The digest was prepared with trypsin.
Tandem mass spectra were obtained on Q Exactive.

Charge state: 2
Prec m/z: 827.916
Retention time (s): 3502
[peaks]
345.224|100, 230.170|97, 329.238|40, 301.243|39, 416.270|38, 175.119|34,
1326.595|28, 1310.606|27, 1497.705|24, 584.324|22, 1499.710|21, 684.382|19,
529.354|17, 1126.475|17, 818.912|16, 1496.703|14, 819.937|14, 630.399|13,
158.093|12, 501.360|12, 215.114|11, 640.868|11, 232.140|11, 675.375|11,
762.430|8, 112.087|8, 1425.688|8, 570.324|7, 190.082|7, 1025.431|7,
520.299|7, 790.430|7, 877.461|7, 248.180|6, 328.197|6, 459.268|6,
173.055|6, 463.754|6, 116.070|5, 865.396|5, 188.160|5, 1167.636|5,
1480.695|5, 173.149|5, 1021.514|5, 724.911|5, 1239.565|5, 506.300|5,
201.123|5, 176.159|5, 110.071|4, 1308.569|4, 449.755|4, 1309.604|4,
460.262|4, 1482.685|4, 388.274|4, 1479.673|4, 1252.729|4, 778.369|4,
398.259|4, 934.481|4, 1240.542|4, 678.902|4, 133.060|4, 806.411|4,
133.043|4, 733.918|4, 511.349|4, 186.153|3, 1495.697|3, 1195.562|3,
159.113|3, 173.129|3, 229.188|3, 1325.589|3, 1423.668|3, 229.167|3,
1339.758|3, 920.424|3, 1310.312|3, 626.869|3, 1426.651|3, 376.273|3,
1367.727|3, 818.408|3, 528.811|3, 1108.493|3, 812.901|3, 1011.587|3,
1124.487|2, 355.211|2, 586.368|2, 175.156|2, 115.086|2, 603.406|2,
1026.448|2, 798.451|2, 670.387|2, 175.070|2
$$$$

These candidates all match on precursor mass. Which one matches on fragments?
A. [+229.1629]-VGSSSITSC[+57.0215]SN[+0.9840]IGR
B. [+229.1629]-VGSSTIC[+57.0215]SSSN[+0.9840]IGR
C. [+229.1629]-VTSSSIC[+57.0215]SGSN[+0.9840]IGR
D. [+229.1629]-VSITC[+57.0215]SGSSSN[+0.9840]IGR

Pick D, [+229.1629]-VSITC[+57.0215]SGSSSN[+0.9840]IGR.

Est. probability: 98%
Fragment assignments: 345.224 (y3), 230.170 (cleaved tag), 329.238 (b1), 301.243 (a1), 416.270 (b2), 175.119 (y1), 1326.595 (y13), 1310.606 (b11), 529.354 (b3), 1126.475 (y11), 818.912 (precursor-H2O²⁺), 630.399 (b4), 158.093 (y1-NH3), 501.360 (a3), 215.114 (y2-NH3), 232.140 (y2), 112.087 (R-NH3 immonium), 1025.431 (y10), 790.430 (b5), 877.461 (b6), 328.197 (y3-NH3), 865.396 (y9), 1480.695 (b13), 1021.514 (b8), 1239.565 (y12), 201.123 (internal-SI), 1308.569 (y13-H2O), 388.274 (a2), 778.369 (y8), 398.259 (b2-H2O), 934.481 (b7), 133.043 (C(cam) immonium), 511.349 (b3-H2O), 1195.562 (b10), 173.129 (internal-SI-CO), 1423.668 (b12), 175.070 (internal-SS)